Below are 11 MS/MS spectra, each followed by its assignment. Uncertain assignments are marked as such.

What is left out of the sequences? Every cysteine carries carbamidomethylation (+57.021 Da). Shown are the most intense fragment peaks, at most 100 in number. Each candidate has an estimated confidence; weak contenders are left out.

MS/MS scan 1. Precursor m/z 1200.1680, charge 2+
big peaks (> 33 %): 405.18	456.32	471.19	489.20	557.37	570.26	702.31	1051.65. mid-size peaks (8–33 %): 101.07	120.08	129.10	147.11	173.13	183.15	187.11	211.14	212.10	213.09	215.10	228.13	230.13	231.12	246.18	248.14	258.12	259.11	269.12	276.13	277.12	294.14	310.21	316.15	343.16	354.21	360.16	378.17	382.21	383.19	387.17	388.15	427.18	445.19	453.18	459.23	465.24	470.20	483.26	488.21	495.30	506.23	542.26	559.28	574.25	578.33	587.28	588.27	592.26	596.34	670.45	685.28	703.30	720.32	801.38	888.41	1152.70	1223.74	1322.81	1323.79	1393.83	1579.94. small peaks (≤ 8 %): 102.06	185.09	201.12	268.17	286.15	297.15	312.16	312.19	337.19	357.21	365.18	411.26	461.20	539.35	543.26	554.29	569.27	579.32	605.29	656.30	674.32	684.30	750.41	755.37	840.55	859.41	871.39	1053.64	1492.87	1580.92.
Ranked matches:
1. QFETVDVSVAVATPNGLITPIVK selected as M+1 (confidence 99%)
Bond coverage: 17 of 22
Neutral mass: 2398.321 Da (M+1 peak)
Assignments: 101.07 is a1, 102.06 is imm(E), 120.08 is imm(F), 129.10 is y1-H2O, 147.11 is y1, 173.13 is internal TV-CO, 183.15 is internal PI-CO, 187.11 is internal VS, 201.12 is internal TV, 211.14 is internal PI, 212.10 is internal PN, 215.10 is internal VD, 246.18 is y2, 248.14 is a2, 258.12 is b2-H2O, 259.11 is b2-NH3, 269.12 is internal PNG, 276.13 is b2, 277.12 is internal FE, 310.21 is internal PIV, 312.19 is internal ITP, 316.15 is internal TVD, 357.21 is internal VSVA, 360.16 is internal FET-H2O, 378.17 is internal FET, 382.21 is internal PNGL, 387.17 is b3-H2O, 388.15 is b3-NH3, 405.18 is b3, 411.26 is internal TPIV, 445.19 is internal ETVD, 456.32 is y4, 488.21 is b4-H2O, 489.20 is b4-NH3, 495.30 is internal PNGLI, 506.23 is b4, 539.35 is y5-H2O, 557.37 is y5, 587.28 is b5-H2O, 588.27 is b5-NH3, 596.34 is internal PNGLIT, 605.29 is b5, 670.45 is y6, 702.31 is b6-H2O, 703.30 is b6-NH3, 720.32 is b6, 801.38 is b7-H2O, 840.55 is y8, 888.41 is b8-H2O, 1051.65 is y10, 1152.70 is y11, 1223.74 is y12, 1322.81 is y13, 1393.83 is y14, 1579.94 is y16

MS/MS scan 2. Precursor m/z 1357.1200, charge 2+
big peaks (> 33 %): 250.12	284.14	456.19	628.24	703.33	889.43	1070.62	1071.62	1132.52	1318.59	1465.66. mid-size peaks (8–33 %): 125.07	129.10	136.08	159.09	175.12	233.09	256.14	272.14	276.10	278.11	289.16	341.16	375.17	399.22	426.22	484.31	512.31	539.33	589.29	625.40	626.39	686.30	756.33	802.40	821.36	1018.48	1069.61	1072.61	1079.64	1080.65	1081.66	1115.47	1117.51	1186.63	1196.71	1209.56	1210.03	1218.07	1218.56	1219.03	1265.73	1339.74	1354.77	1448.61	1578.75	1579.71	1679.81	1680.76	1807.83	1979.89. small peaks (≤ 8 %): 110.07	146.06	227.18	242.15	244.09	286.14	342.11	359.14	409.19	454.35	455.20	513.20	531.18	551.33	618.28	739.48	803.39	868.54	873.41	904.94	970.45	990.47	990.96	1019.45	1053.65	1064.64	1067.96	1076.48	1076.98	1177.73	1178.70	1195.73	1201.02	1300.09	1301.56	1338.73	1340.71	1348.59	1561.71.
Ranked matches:
1. NYPWGDGDKTLFWNESVNYHNR selected as M+1 (confidence 99%)
Bond coverage: 16 of 21
Neutral mass: 2712.225 Da (M+1 peak)
Assignments: 110.07 is imm(H), 136.08 is imm(Y), 159.09 is imm(W), 175.12 is y1, 244.09 is internal NE, 250.12 is a2, 256.14 is internal PW-CO, 272.14 is y2-NH3, 278.11 is b2, 284.14 is internal PW, 289.16 is y2, 341.16 is internal PWG, 359.14 is internal WGD, 375.17 is b3, 409.19 is y3-NH3, 426.22 is y3, 456.19 is internal PWGD, 589.29 is y4, 628.24 is internal PWGDGD, 686.30 is y5-NH3, 703.33 is y5, 802.40 is y6, 889.43 is y7, 990.47 is y16^2, 1018.48 is y8, 1132.52 is y9, 1209.56 is y20-NH3^2, 1218.07 is y20^2, 1218.56 is y20^2 iso1, 1301.56 is y10-NH3, 1318.59 is y10, 1465.66 is y11, 1561.71 is y12-NH3, 1578.75 is y12, 1679.81 is y13

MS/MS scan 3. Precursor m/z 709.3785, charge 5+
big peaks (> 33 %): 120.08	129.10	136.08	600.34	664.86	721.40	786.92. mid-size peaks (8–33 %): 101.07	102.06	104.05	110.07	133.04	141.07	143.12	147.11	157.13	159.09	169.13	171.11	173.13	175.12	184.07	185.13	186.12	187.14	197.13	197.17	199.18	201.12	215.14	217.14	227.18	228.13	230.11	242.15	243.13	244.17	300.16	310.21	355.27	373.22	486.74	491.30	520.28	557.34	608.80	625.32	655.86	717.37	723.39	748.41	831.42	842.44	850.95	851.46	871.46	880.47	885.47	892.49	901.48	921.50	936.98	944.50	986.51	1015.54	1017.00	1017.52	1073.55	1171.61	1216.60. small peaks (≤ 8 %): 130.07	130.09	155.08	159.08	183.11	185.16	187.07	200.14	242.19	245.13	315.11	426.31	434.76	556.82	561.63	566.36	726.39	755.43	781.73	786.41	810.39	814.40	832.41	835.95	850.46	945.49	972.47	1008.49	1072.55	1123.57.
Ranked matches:
1. KIIAMCNIAGKPVICATQMLESMIKNPRPTR selected as M+1 (confidence 98%)
Bond coverage: 22 of 30
Neutral mass: 3541.856 Da (M+1 peak)
Assignments: 101.07 is imm(Q), 102.06 is imm(E), 104.05 is imm(M), 133.04 is imm(C(cam)), 157.13 is internal IA-CO, 169.13 is b3-H2O^2, 175.12 is y1, 185.13 is internal IA, 186.12 is internal GK, 197.13 is internal PV, 199.18 is internal II-CO, 200.14 is internal NI-CO, 215.14 is internal LE-CO, 217.14 is internal ML-CO, 227.18 is internal II, 228.13 is internal NI, 230.11 is internal TQ, 242.15 is internal IAG, 242.19 is b2, 243.13 is internal LE, 245.13 is internal ML, 310.21 is internal PVI, 355.27 is b3, 373.22 is y3, 426.31 is b4, 434.76 is y7^2, 491.30 is y8^2, 556.82 is y9^2, 557.34 is b5, 600.34 is y10^2, 655.86 is y11-H2O^2, 664.86 is y11^2, 717.37 is b6, 721.40 is y12^2, 723.39 is y6-NH3, 755.43 is b14^2, 786.92 is y13^2, 814.40 is b7-NH3, 831.42 is b7, 842.44 is y14-NH3^2, 850.95 is y14^2, 851.46 is y14^2 iso1, 901.48 is y15^2, 921.50 is b17^2, 944.50 is b8, 1008.49 is y17-NH3^2, 1015.54 is b9, 1017.00 is y17^2, 1073.55 is y18^2, 1171.61 is y20^2

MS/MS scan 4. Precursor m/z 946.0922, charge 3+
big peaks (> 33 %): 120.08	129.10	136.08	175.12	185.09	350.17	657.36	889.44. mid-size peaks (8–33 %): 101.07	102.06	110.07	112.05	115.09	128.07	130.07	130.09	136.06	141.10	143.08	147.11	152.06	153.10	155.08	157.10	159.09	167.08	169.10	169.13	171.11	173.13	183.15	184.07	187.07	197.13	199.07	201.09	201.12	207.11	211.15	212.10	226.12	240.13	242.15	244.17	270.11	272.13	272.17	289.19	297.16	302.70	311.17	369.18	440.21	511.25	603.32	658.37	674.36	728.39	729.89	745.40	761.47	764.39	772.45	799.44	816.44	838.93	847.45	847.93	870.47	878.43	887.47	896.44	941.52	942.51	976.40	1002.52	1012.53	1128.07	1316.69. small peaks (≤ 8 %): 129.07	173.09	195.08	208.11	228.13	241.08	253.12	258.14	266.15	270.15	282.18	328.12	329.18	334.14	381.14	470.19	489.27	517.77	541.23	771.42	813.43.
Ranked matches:
1. WT[+79.9663]EGYKDFSAAAESEAAAAAAPAAEAAK selected as M+1 (confidence 60%)
2. WTEGYKDFS[+79.9663]AAAESEAAAAAAPAAEAAK selected as M+1 (confidence 10%)
3. WTEGY[+79.9663]KDFSAAAESEAAAAAAPAAEAAK selected as M+1 (confidence 10%)
4. WTEGYKDFSAAAES[+79.9663]EAAAAAAPAAEAAK selected as M+1 (confidence 10%)
Neutral mass: 2835.255 Da (M+1 peak)
Assignments for the leading candidate: 102.06 is imm(E), 120.08 is imm(F), 129.10 is y1-H2O, 130.09 is y1-NH3, 136.08 is imm(Y), 147.11 is y1, 159.09 is imm(W), 201.12 is y2-NH3, 240.13 is internal AAP, 272.13 is internal AAE, 289.19 is y3, 311.17 is internal AAAP, 329.18 is y7^2, 369.18 is internal PAAE, 440.21 is internal PAAEA, 489.27 is y5, 511.25 is internal PAAEAA, 657.36 is y7, 728.39 is y8, 799.44 is y9, 870.47 is y10, 941.52 is y11, 1012.53 is y12

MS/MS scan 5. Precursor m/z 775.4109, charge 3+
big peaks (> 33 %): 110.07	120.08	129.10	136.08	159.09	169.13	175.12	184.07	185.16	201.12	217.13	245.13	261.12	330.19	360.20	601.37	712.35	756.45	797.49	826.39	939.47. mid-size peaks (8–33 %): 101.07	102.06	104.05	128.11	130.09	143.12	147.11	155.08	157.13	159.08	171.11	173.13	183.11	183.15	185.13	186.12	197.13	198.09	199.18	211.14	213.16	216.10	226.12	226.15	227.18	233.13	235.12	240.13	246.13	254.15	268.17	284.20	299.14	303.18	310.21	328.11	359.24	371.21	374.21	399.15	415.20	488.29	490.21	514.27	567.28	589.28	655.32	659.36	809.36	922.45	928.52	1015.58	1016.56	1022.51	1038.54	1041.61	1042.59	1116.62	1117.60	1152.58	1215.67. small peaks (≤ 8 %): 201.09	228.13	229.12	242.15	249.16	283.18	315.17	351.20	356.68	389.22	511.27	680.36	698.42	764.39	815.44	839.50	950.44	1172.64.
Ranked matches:
1. KPYVLPVPFMNVLNGGSHAGGR[+14.0157] (confidence 65%)
Neutral mass: 2323.211 Da
Assignments: 104.05 is imm(M), 110.07 is imm(H), 120.08 is imm(F), 136.08 is imm(Y), 226.15 is b2, 303.18 is y3, 310.21 is internal VLP, 356.68 is y8^2, 371.21 is b3-H2O, 374.21 is y4, 389.22 is b3, 488.29 is b4, 490.21 is internal PFMN, 511.27 is y5, 589.28 is internal PFMNV, 601.37 is b5, 655.32 is y7, 698.42 is b6, 712.35 is y8, 764.39 is y15^2, 797.49 is b7, 809.36 is y9-NH3, 826.39 is y9, 922.45 is y10-NH3, 939.47 is y10, 1038.54 is y11, 1041.61 is b9, 1152.58 is y12, 1172.64 is b10

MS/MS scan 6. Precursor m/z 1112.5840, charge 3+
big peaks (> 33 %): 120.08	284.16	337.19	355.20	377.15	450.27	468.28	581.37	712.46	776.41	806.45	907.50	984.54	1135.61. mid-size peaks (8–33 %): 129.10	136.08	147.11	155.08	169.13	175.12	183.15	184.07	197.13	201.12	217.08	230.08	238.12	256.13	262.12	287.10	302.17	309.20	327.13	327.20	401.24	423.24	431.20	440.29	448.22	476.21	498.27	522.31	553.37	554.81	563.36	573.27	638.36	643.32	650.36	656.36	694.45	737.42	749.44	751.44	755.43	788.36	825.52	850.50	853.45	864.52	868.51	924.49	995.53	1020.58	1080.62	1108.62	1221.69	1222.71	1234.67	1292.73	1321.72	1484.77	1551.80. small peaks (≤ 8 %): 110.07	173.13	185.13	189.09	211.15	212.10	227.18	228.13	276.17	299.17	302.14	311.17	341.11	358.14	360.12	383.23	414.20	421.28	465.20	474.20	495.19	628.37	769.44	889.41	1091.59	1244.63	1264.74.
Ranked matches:
1. SEVNGRPLAALLANDGATVYSVDITGVQVFTR selected as M+2 (confidence 65%)
2. SEVNGRPLAALLAN[+0.9840]DGATVYSVDITGVQVFTR selected as M+1 (confidence 35%)
Neutral mass: 3334.730 Da (M+2 peak)
Assignments for the leading candidate: 120.08 is imm(F), 136.08 is imm(Y), 175.12 is y1, 189.09 is a2, 217.08 is b2, 276.17 is y2, 287.10 is internal NDG, 299.17 is internal LAN, 327.20 is internal VQV, 358.14 is internal ANDG, 423.24 is y3, 465.20 is internal YSVD, 498.27 is b10^2, 522.31 is y4, 554.81 is b11^2, 638.36 is b13-NH3^2, 643.32 is b6, 650.36 is y5, 749.44 is y6, 806.45 is y7, 853.45 is b8, 907.50 is y8, 924.49 is b9, 995.53 is b10, 1020.58 is y9, 1080.62 is a11, 1091.59 is b11-NH3, 1108.62 is b11, 1135.61 is y10, 1221.69 is b12, 1234.67 is y11, 1264.74 is a13, 1292.73 is b13, 1321.72 is y12, 1484.77 is y13

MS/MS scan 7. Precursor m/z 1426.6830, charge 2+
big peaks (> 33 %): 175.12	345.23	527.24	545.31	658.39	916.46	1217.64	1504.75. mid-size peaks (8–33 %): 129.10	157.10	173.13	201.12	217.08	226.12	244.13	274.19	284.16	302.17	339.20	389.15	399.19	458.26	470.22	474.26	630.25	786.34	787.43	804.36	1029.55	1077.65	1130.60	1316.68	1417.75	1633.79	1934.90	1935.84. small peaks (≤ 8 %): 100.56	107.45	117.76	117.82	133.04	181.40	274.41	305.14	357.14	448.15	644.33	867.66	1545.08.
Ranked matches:
1. GVSITDACIDWESTVSTLEELAEAVR selected as M+1 (confidence 99%)
Bond coverage: 18 of 25
Neutral mass: 2851.351 Da (M+1 peak)
Assignments: 129.10 is a2, 133.04 is imm(C(cam)), 157.10 is b2, 173.13 is internal SI-CO, 175.12 is y1, 201.12 is internal SI, 217.08 is internal TD, 226.12 is b3-H2O, 244.13 is b3, 274.19 is y2, 284.16 is internal SIT-H2O, 302.17 is internal SIT, 339.20 is b4-H2O, 345.23 is y3, 389.15 is internal CID, 448.15 is internal TDAC, 458.26 is b5, 474.26 is y4, 545.31 is y5, 644.33 is b7, 658.39 is y6, 786.34 is b8-H2O, 787.43 is y7, 804.36 is b8, 916.46 is y8, 1029.55 is y9, 1130.60 is y10, 1217.64 is y11, 1316.68 is y12, 1417.75 is y13

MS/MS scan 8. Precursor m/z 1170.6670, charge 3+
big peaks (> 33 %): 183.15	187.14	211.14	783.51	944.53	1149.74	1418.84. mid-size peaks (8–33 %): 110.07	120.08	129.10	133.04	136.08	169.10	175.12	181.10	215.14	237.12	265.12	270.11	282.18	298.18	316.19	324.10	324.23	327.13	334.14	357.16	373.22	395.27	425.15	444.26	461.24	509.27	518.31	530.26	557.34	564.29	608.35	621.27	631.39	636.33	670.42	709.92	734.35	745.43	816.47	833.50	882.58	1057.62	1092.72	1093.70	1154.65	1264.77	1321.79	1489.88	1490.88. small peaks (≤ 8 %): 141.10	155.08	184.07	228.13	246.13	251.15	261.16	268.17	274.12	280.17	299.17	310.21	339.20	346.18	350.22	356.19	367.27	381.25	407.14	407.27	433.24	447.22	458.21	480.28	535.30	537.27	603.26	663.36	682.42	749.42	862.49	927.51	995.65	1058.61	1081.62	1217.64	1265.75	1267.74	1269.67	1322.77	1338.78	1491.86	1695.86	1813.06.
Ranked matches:
1. TLTYCLPAIVHINAQPLLAPGDGPIVLILAPTR selected as M+2 (confidence 80%)
2. TLTYCLPAIVHIN[+0.9840]AQPLLAPGDGPIVLILAPTR selected as M+1 (confidence 15%)
Neutral mass: 3508.979 Da (M+2 peak)
Assignments for the leading candidate: 110.07 is imm(H), 133.04 is imm(C(cam)), 136.08 is imm(Y), 141.10 is internal PA-CO, 155.08 is internal PG, 169.10 is internal PA, 175.12 is y1, 183.15 is internal LP-CO, 187.14 is a2, 211.14 is internal LP, 215.14 is b2, 228.13 is internal IN, 237.12 is internal TY-CO, 246.13 is internal CL-CO, 251.15 is internal HI, 265.12 is internal TY, 268.17 is internal GPI, 270.11 is internal PGD, 274.12 is internal CL, 282.18 is internal LPA, 298.18 is b3-H2O, 310.21 is internal PIV, 316.19 is b3, 324.10 is internal YC, 324.23 is internal PLL, 327.13 is internal PGDG, 339.20 is internal QPL, 350.22 is internal IVH, 356.19 is y3-NH3, 373.22 is y3, 381.25 is internal PAIV, 395.27 is internal LPAI, 407.14 is internal TYC-H2O, 425.15 is internal TYC, 444.26 is y4, 461.24 is b4-H2O, 518.31 is internal PAIVH, 537.27 is internal PGDGPI, 557.34 is y5, 621.27 is b5-H2O, 631.39 is internal PAIVHI, 670.42 is y6, 709.92 is y14^2, 734.35 is b6-H2O, 745.43 is y15^2, 783.51 is y7, 882.58 is y8, 1092.72 is y10, 1149.74 is y11, 1264.77 is y12, 1269.67 is b11, 1321.79 is y13, 1418.84 is y14, 1489.88 is y15, 1490.88 is y15 iso1

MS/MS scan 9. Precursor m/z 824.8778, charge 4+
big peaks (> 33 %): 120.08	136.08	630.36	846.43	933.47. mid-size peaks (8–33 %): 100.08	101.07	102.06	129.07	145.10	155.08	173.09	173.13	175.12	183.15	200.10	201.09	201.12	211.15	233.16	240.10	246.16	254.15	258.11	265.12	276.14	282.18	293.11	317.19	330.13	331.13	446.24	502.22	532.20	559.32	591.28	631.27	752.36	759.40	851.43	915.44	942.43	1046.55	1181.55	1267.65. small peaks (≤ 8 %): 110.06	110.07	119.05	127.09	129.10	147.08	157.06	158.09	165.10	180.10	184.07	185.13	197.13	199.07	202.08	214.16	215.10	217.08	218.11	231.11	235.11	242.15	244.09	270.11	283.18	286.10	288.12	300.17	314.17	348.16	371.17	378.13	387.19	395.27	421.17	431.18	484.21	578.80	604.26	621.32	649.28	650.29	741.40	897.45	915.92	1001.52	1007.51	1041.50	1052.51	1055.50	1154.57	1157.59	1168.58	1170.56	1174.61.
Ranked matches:
1. ATVDDFPLCIHMVSN[+0.9840]EYEQLSSEALEAAR (confidence 70%)
2. ATVDDFPLCIHMVSNEYEQLSSEALEAAR selected as M+1 (confidence 15%)
Neutral mass: 3295.482 Da
Assignments for the leading candidate: 101.07 is imm(Q), 102.06 is imm(E), 110.07 is imm(H), 120.08 is imm(F), 136.08 is imm(Y), 145.10 is a2, 155.08 is b2-H2O, 158.09 is y1-NH3, 173.09 is b2, 173.13 is internal TV-CO, 175.12 is y1, 183.15 is internal PL-CO, 185.13 is internal AL, 199.07 is internal SE-H2O, 201.09 is internal EA, 201.12 is internal TV, 211.15 is internal PL, 214.16 is internal QL-CO, 215.10 is internal VD, 217.08 is internal SE, 240.10 is internal EQ-H2O, 242.15 is internal QL, 246.16 is y2, 254.15 is b3-H2O, 258.11 is internal EQ, 265.12 is internal EY-CO, 270.11 is internal SEA-H2O, 288.12 is internal SEA, 293.11 is internal EY, 300.17 is y3-NH3, 314.17 is internal EAL, 317.19 is y3, 330.13 is internal VDD, 371.17 is internal PLC, 378.13 is internal DDF, 387.19 is b4, 421.17 is internal YEQ, 446.24 is y4, 484.21 is b5-H2O, 502.22 is b5, 559.32 is y5, 578.80 is y11-H2O^2, 621.32 is internal PLCIH, 630.36 is y6, 631.27 is b6-H2O, 649.28 is b6, 741.40 is y7-H2O, 752.36 is internal PLCIHM, 759.40 is y7, 846.43 is y8, 933.47 is y9, 1046.55 is y10, 1157.59 is y11-NH3, 1174.61 is y11

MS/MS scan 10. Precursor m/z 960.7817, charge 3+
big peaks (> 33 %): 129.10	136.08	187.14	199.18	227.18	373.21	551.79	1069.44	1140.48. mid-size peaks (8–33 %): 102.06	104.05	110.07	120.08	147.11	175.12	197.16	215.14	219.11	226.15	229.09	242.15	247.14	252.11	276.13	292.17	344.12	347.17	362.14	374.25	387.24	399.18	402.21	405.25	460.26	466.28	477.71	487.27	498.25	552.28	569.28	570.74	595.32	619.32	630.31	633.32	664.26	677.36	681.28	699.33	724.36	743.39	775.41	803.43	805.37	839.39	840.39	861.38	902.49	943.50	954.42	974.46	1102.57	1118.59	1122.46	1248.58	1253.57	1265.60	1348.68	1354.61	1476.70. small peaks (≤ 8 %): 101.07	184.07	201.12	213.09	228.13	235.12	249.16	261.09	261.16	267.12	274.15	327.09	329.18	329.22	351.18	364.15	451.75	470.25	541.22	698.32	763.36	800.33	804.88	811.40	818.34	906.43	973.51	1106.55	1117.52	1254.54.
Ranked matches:
1. KYIFGGHVAEYMETLADDDEERYK selected as M+1 (confidence 99%)
Bond coverage: 17 of 23
Neutral mass: 2879.323 Da (M+1 peak)
Assignments: 102.06 is imm(E), 104.05 is imm(M), 110.07 is imm(H), 120.08 is imm(F), 129.10 is y1-H2O, 136.08 is imm(Y), 147.11 is y1, 187.14 is internal TL-CO, 215.14 is internal TL, 252.11 is internal GGH, 261.09 is internal ME, 261.16 is internal IF, 274.15 is b2-H2O, 292.17 is b2, 351.18 is internal GGHV, 362.14 is internal MET, 364.15 is internal AEY, 387.24 is b3-H2O, 399.18 is internal FGGH, 402.21 is b7^2, 405.25 is b3, 451.75 is b8^2, 466.28 is y3, 477.71 is y7^2, 487.27 is b9^2, 551.79 is b10^2, 570.74 is y9^2, 595.32 is y4, 633.32 is b11^2, 724.36 is y5, 763.36 is b13^2, 803.43 is b7, 804.88 is b14-H2O^2, 805.37 is b14-NH3^2, 839.39 is y6, 902.49 is b8, 954.42 is y7, 973.51 is b9, 1069.44 is y8, 1102.57 is b10, 1122.46 is y9-H2O, 1140.48 is y9, 1253.57 is y10, 1354.61 is y11

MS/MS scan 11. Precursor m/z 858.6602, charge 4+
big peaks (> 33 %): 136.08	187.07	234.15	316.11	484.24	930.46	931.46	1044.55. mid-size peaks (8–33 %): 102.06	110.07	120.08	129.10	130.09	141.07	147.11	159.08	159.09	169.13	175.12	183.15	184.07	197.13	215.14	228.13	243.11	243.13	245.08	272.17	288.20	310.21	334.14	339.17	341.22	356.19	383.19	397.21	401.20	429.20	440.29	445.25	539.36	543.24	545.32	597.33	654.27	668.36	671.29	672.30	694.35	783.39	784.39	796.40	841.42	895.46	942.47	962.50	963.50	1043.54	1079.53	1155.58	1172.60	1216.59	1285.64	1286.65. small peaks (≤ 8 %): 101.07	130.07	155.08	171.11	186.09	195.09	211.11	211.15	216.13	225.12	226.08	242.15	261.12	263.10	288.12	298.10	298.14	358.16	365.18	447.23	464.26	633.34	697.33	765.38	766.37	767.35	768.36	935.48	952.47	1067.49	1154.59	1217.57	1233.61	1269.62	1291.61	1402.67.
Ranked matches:
1. YPIEHGVVTNWDDMEKIWHHTFYNELR selected as M+2 (confidence 95%)
Bond coverage: 14 of 26
Neutral mass: 3430.612 Da (M+2 peak)
Assignments: 102.06 is imm(E), 110.07 is imm(H), 120.08 is imm(F), 136.08 is imm(Y), 159.09 is imm(W), 175.12 is y1, 261.12 is b2, 288.20 is y2, 339.17 is y5-NH3^2, 356.19 is b3-H2O, 633.34 is internal PIEHGV, 694.35 is y5, 697.33 is b6, 796.40 is b7, 841.42 is y6, 895.46 is b8, 942.47 is y7, 952.47 is y14^2, 1067.49 is y16^2, 1079.53 is y8, 1216.59 is y9, 1402.67 is y10

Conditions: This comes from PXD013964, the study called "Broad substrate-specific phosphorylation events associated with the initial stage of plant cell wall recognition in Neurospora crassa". The sample analysed here came from Neurospora crassa. Enzyme used for proteolysis: trypsin. The instrument used was Q Exactive.